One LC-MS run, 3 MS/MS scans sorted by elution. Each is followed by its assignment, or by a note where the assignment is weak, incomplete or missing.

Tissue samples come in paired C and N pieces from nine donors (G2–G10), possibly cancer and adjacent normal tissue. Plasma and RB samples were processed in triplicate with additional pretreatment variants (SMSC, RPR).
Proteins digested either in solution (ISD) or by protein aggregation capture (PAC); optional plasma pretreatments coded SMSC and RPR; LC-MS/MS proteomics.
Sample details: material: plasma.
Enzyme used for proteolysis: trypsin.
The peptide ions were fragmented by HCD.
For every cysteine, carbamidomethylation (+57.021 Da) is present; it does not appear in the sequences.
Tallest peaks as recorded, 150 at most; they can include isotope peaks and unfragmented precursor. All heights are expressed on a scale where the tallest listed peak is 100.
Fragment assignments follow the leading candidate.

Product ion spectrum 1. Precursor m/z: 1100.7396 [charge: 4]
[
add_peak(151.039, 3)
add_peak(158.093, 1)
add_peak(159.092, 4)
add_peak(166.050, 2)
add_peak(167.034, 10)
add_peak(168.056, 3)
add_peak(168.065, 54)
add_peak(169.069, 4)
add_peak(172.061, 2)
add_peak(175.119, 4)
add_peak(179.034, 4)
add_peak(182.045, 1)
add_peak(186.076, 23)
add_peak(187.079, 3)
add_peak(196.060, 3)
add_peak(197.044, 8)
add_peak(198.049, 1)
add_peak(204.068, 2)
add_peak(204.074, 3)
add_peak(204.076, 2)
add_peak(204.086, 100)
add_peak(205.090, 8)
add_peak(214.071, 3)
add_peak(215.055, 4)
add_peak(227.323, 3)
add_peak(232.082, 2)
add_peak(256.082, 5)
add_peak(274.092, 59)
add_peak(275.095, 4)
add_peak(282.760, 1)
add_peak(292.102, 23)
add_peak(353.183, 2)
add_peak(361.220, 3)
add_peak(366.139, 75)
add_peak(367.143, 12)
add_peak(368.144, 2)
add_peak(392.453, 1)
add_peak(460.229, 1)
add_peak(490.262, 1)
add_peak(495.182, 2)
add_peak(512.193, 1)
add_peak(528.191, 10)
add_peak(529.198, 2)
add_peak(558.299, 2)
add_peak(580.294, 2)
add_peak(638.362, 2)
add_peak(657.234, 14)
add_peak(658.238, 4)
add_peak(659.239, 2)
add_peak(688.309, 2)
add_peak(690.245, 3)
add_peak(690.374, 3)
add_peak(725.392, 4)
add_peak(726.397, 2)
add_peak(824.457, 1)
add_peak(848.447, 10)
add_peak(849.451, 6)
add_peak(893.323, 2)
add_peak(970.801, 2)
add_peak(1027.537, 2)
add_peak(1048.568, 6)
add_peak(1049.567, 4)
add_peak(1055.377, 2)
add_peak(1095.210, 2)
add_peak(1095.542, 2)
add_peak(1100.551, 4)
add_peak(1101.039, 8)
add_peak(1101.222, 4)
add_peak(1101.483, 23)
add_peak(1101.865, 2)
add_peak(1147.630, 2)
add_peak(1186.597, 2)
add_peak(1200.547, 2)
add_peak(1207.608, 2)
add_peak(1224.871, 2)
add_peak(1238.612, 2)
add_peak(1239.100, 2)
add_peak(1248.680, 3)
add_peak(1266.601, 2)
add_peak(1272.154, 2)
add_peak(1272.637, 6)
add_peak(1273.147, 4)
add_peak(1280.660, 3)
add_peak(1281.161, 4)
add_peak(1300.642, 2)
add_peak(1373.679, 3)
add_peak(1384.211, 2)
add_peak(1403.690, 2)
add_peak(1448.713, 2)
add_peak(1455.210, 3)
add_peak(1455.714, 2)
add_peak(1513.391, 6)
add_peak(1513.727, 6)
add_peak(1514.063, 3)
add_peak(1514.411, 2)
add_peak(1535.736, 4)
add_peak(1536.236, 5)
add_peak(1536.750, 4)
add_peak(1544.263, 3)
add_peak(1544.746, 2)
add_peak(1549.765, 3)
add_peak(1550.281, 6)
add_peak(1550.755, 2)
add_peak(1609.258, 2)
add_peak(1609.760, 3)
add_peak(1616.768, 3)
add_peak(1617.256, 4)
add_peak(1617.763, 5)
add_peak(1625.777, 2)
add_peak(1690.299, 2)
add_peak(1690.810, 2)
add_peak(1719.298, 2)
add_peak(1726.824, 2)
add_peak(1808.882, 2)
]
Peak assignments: none
First choice: none found

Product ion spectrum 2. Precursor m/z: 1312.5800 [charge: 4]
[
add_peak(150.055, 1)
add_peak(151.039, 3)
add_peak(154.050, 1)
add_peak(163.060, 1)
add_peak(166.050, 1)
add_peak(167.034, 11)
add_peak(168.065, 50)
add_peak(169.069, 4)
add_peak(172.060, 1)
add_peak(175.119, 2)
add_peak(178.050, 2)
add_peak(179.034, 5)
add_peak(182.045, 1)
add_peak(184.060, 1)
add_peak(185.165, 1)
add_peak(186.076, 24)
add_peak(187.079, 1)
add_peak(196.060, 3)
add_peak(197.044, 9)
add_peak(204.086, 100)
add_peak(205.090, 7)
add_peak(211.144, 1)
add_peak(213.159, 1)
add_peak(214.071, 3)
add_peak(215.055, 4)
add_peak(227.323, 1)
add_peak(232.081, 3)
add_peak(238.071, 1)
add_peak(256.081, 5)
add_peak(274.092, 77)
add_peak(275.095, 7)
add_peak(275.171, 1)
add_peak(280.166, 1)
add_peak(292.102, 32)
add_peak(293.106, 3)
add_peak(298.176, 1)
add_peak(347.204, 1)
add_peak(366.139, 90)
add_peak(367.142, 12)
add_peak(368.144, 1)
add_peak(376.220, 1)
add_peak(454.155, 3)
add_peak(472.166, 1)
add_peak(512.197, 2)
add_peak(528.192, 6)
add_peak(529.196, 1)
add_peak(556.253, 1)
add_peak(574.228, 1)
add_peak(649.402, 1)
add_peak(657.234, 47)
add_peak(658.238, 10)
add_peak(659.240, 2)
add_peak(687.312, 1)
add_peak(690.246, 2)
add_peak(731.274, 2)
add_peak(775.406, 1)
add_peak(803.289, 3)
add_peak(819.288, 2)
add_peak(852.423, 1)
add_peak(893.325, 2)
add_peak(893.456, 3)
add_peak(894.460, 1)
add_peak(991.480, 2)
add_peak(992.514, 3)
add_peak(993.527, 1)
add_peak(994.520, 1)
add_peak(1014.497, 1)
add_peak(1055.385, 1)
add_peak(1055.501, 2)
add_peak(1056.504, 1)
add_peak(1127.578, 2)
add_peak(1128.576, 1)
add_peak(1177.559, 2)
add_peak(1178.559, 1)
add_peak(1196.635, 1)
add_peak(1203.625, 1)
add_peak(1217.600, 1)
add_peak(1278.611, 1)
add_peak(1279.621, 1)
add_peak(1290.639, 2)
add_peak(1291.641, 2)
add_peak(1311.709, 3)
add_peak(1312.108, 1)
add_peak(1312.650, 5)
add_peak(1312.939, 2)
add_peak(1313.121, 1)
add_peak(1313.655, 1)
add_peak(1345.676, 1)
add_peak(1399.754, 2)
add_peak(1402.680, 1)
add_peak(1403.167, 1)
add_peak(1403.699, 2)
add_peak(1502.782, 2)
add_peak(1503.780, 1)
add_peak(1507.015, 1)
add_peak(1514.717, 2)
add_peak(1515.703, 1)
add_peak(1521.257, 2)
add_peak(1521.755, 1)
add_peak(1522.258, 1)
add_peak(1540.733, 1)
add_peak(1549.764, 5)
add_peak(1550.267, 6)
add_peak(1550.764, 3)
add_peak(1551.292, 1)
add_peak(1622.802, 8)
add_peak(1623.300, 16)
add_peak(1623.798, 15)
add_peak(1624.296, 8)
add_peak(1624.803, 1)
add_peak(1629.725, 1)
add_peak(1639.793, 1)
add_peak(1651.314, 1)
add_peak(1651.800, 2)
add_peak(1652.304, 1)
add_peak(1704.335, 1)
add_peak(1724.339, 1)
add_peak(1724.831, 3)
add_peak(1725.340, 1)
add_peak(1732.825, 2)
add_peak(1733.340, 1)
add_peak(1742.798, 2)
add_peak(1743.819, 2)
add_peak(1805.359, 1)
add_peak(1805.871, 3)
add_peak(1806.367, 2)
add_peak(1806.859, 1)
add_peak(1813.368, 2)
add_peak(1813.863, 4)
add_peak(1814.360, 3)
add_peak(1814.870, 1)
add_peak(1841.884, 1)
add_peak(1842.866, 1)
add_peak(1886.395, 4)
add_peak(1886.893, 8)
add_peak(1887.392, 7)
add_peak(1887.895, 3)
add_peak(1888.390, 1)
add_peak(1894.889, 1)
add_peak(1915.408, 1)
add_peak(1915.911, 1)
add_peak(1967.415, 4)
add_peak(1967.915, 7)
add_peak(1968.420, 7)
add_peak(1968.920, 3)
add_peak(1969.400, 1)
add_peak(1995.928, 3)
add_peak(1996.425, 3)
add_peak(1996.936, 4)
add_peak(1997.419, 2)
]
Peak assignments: 275.171: y(3), 376.220: y(4), 852.423: y(9), 213.159: b(2), 1014.497: b(10), 1127.578: b(11), 1290.639: b(12), 1502.782: b(14), 185.165: a(2), 168.065: oxonium HexNAc-2H2O, 186.076: oxonium HexNAc-H2O, 204.086: oxonium HexNAc, 274.092: oxonium NeuAc-H2O, 292.102: oxonium NeuAc, 366.139: oxonium HexHexNAc, 512.197: oxonium HexHexNAcFuc, 528.192: oxonium Hex2HexNAc, 657.234: oxonium HexHexNAcNeuAc, 1521.257: Y0(2+), 1622.802: Y1(2+), 1805.359: Y3(2+), 1886.395: Y4(2+), 1967.415: Y5(2+), 574.228: int. PSGSMN, 169.069: oxonium HexNAc-2H2O+i, 187.079: oxonium HexNAc-H2O+i, 205.090: oxonium HexNAc+i, 275.095: oxonium NeuAc-H2O+i, 293.106: oxonium NeuAc+i, 367.142: oxonium HexHexNAc+i, 368.144: oxonium HexHexNAc+2i, 529.196: oxonium Hex2HexNAc+i, 658.238: oxonium HexHexNAcNeuAc+i, 659.240: oxonium HexHexNAcNeuAc+2i, 1128.576: b(11)+i, 1291.641: b(12)+i, 1503.780: b(14)+i, 1521.755: Y0(2+)+i, 1522.258: Y0(2+)+2i, 1623.300: Y1(2+)+i, 1623.798: Y1(2+)+2i, 1624.296: Y1(2+)+3i, 1805.871: Y3(2+)+i, 1806.367: Y3(2+)+2i, 1806.859: Y3(2+)+3i, 1886.893: Y4(2+)+i, 1887.392: Y4(2+)+2i, 1887.895: Y4(2+)+3i, 1967.915: Y5(2+)+i, 1968.420: Y5(2+)+2i, 1968.920: Y5(2+)+3i
First choice: IVLDPSGSMNIYLVLDGSDSIGASNFTGAK plus an N-glycan near 2206 Da; its composition is open
How sure: 90%

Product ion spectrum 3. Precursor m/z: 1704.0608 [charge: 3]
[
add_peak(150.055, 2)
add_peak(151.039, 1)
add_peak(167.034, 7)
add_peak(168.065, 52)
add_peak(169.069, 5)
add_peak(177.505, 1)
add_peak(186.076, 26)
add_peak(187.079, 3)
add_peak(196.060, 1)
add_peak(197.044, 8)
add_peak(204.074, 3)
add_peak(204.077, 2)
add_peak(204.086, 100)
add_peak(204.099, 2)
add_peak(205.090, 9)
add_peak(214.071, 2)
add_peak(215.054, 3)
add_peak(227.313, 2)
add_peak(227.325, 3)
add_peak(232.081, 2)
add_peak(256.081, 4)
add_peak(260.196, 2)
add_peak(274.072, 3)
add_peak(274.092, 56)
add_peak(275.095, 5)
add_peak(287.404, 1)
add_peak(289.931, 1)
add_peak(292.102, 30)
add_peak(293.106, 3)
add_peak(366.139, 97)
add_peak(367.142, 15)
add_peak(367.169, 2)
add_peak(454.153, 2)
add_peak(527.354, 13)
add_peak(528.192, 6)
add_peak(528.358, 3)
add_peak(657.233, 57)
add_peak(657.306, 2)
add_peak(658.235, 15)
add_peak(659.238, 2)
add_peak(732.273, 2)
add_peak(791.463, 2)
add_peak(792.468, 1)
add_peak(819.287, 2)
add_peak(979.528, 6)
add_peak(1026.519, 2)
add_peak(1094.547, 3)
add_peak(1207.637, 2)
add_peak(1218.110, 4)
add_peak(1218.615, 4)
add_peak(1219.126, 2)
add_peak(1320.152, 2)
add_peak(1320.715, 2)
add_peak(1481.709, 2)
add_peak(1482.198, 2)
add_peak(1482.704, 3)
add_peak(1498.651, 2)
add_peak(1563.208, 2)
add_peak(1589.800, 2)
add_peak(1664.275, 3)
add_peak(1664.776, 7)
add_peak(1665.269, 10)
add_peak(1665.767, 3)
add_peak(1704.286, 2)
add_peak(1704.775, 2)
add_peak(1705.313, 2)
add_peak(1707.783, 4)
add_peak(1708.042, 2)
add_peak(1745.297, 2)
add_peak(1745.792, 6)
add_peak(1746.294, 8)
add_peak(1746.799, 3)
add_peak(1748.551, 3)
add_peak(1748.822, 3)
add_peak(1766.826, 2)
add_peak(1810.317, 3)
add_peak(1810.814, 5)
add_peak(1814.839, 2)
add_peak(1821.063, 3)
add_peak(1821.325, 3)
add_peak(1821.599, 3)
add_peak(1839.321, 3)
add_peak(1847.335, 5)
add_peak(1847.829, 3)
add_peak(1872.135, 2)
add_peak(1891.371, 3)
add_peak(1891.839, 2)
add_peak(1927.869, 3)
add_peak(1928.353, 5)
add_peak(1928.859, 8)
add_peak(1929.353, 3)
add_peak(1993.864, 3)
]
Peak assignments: 260.196: y(2), 527.354: y(5), 791.463: y(7), 979.528: y(9), 1094.547: y(10), 1207.637: y(11), 1320.715: y(12), 168.065: oxonium HexNAc-2H2O, 186.076: oxonium HexNAc-H2O, 204.086: oxonium HexNAc, 274.092: oxonium NeuAc-H2O, 292.102: oxonium NeuAc, 366.139: oxonium HexHexNAc, 528.192: oxonium Hex2HexNAc, 657.233: oxonium HexHexNAcNeuAc, 1218.110: Y1(2+), 1481.709: Y4(2+), 169.069: oxonium HexNAc-2H2O+i, 187.079: oxonium HexNAc-H2O+i, 205.090: oxonium HexNAc+i, 275.095: oxonium NeuAc-H2O+i, 293.106: oxonium NeuAc+i, 367.142: oxonium HexHexNAc+i, 528.358: y(5)+i, 658.235: oxonium HexHexNAcNeuAc+i, 659.238: oxonium HexHexNAcNeuAc+2i, 792.468: y(7)+i, 1218.615: Y1(2+)+i, 1219.126: Y1(2+)+2i, 1482.198: Y4(2+)+i, 1482.704: Y4(2+)+2i
First choice: AFITNFSMIIDGMTYPGIIK, glycosylated (about 2878 Da of glycan, composition uncertain)
How sure: 90%